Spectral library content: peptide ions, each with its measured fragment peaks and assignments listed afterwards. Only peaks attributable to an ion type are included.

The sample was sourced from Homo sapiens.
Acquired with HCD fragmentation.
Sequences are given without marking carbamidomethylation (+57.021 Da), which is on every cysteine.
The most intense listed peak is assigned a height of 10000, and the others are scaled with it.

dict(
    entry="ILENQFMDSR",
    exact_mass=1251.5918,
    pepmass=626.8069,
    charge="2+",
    peaks=[(120.082, 101, "immonium F"), (158.093, 126, "y1-NH3"), (175.120, 571, "y1"), (199.181, 7119, "a2"), (215.140, 463, "int. LE-CO"), (226.083, 648, "int. EN-H2O"), (227.176, 3652, "b2"), (243.109, 562, "int. NQ"), (243.134, 904, "int. LE"), (244.093, 186, "int. EN"), (262.152, 6226, "y2"), (354.141, 522, "int. ENQ-H2O"), (356.218, 559, "b3"), (357.178, 172, "int. LEN"), (360.153, 140, "y3-NH3"), (372.152, 160, "int. ENQ"), (377.180, 1626, "y3"), (383.172, 128, "y6-H2O++"), (390.182, 159, "int. NQF"), (392.174, 113, "y6++"), (452.252, 379, "b4-H2O"), (470.262, 323, "b4"), (485.240, 162, "int. LENQ"), (508.220, 2450, "y4"), (519.219, 142, "int. ENQF"), (561.751, 149, "y9-NH3++"), (570.260, 379, "y9++"), (581.299, 324, "b5-NH3"), (598.326, 121, "b5"), (638.269, 150, "y5-NH3"), (655.290, 3979, "y5"), (728.370, 106, "b6-NH3"), (766.323, 662, "y6-NH3"), (783.349, 2228, "y6"), (880.364, 605, "y7-NH3"), (897.392, 5723, "y7"), (1008.427, 1340, "y8-H2O"), (1009.413, 1582, "y8-NH3"), (1026.435, 10000, "y8"), (1122.497, 138, "y9-NH3"), (1123.492, 145, "y9-NH3 13C"), (1139.522, 2502, "y9")]
)
Reliability: 0.99

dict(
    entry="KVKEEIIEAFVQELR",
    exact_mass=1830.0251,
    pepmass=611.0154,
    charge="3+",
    peaks=[(120.080, 3435, "immonium F"), (158.092, 410, "y1-NH3"), (173.091, 329, "int. EA-CO"), (175.118, 1926, "y1"), (183.076, 239, "int. EA-H2O"), (191.117, 884, "int. AF-CO"), (199.179, 593, "int. II-CO"), (201.086, 479, "int. EA"), (215.138, 1133, "int. EI-CO"), (219.113, 719, "int. AF"), (219.148, 1362, "int. FV-CO"), (227.174, 282, "int. II"), (228.133, 483, "int. VQ"), (228.169, 539, "b2"), (243.133, 1558, "int. EI"), (247.143, 506, "int. FV"), (258.107, 349, "int. QE"), (259.090, 364, "int. EE"), (264.149, 398, "y4-H2O++"), (271.175, 418, "y2-NH3"), (288.201, 3748, "y2"), (314.170, 588, "int. IEA"), (322.688, 582, "y5++"), (330.144, 234, "int. EAF-H2O"), (348.154, 320, "int. EAF"), (354.162, 233, "int. EEI-H2O"), (355.707, 245, "b6-NH3++"), (356.263, 365, "b3"), (357.174, 278, "int. VQE"), (364.219, 932, "b6++"), (372.173, 428, "int. EEI"), (396.222, 340, "y6++"), (399.231, 232, "y3-H2O"), (417.243, 2605, "y3"), (420.761, 526, "b7++"), (500.269, 711, "int. KEEI"), (520.801, 853, "b9++"), (527.291, 844, "y4-H2O"), (528.276, 1543, "y4-NH3"), (545.301, 10000, "y4"), (596.339, 378, "b5-H2O"), (614.349, 1298, "b5"), (627.340, 383, "y5-NH3"), (644.369, 8887, "y5"), (699.438, 651, "a6"), (709.421, 552, "b6-H2O"), (727.431, 4131, "b6"), (774.411, 283, "y6-NH3"), (791.436, 7085, "y6"), (840.515, 1279, "b7"), (862.473, 6133, "y7"), (969.556, 683, "b8"), (973.505, 939, "y8-H2O"), (991.515, 4883, "y8"), (1040.593, 1404, "b9"), (1104.599, 592, "y9"), (1187.659, 616, "b10")]
)
Reliability: 0.99

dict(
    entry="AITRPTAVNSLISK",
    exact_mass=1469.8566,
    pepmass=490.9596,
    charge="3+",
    peaks=[(112.088, 179, "immonium R-NH3"), (129.102, 1582, "y1-H2O"), (130.086, 568, "y1-NH3"), (147.113, 1356, "y1"), (157.133, 8638, "a2"), (173.128, 796, "int. SL-CO"), (185.129, 1827, "b2"), (199.107, 214, "int. PT"), (199.180, 1599, "int. LI-CO"), (201.123, 878, "int. SL"), (202.082, 262, "int. NS"), (216.134, 614, "y2-H2O"), (227.175, 511, "int. LI"), (234.145, 3123, "y2"), (258.156, 540, "int. TR"), (315.166, 847, "int. NSL"), (347.235, 1157, "y3"), (442.277, 179, "b4"), (460.315, 475, "y4"), (547.336, 1072, "y5"), (593.349, 246, "y11++"), (593.849, 253, "y11++ 13C"), (634.866, 822, "y12-H2O++"), (635.362, 1504, "y12-NH3++"), (640.383, 470, "b6"), (643.875, 10000, "y12++"), (661.390, 2993, "y6"), (683.420, 507, "a7"), (693.407, 478, "b7-H2O"), (700.410, 803, "y13++"), (711.414, 3362, "b7"), (760.451, 471, "y7"), (782.494, 230, "a8"), (810.479, 759, "b8"), (831.494, 236, "y8"), (1029.581, 296, "y10")]
)
Reliability: 0.99